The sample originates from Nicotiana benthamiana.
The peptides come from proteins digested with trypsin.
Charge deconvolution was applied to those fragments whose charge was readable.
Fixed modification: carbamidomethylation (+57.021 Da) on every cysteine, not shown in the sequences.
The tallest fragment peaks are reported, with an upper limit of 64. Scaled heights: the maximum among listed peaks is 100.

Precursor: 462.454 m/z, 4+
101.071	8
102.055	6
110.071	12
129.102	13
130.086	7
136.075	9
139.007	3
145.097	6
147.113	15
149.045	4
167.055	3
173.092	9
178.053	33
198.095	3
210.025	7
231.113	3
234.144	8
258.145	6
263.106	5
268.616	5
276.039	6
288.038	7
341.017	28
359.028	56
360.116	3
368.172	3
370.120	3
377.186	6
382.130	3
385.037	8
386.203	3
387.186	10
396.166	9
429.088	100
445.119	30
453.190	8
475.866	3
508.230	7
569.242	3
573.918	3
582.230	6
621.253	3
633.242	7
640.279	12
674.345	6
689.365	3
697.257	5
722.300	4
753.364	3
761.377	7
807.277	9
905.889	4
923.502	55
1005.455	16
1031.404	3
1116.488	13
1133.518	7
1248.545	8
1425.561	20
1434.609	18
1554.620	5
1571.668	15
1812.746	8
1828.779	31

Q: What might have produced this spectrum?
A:
* QFHGEDQNRDTDQEK | 99%

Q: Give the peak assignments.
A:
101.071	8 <a1>
102.055	6 <imm(E)>
110.071	12 <imm(H)>
129.102	13 <y1-H2O>
130.086	7 <y1-NH3>
136.075	9 <none>
139.007	3 <none>
145.097	6 <none>
147.113	15 <y1>
149.045	4 <none>
167.055	3 <none>
173.092	9 <none>
178.053	33 <none>
198.095	3 <b3-H2O^2>
210.025	7 <none>
231.113	3 <none>
234.144	8 <none>
258.145	6 <y2-H2O>
263.106	5 <none>
268.616	5 <none>
276.039	6 <none>
288.038	7 <none>
341.017	28 <none>
359.028	56 <none>
360.116	3 <none>
368.172	3 <none>
370.120	3 <none>
377.186	6 <none>
382.130	3 <none>
385.037	8 <none>
386.203	3 <y3-H2O>
387.186	10 <y3-NH3>
396.166	9 <b3-NH3>
429.088	100 <none>
445.119	30 <none>
453.190	8 <b4-NH3>
475.866	3 <none>
508.230	7 <none>
569.242	3 <none>
573.918	3 <none>
582.230	6 <b5-NH3>
621.253	3 <none>
633.242	7 <none>
640.279	12 <none>
674.345	6 <none>
689.365	3 <none>
697.257	5 <b6-NH3>
722.300	4 <b12^2>
753.364	3 <none>
761.377	7 <none>
807.277	9 <none>
905.889	4 <none>
923.502	55 <none>
1005.455	16 <y8>
1031.404	3 <none>
1116.488	13 <y9-NH3>
1133.518	7 <y9>
1248.545	8 <y10>
1425.561	20 <none>
1434.609	18 <y12>
1554.620	5 <b13-NH3>
1571.668	15 <none>
1812.746	8 <none>
1828.779	31 <none>

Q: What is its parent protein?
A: Coilin isoform X1 (LOC104236869, A0A1U7XEA1, Nicotiana sylvestris), residues 377 to 391 (shared; other genes: 2).

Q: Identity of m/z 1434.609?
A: For m/z 1434.609, the assignment is y12: the last 12 residues (GEDQNRDTDQEK), charge 1+.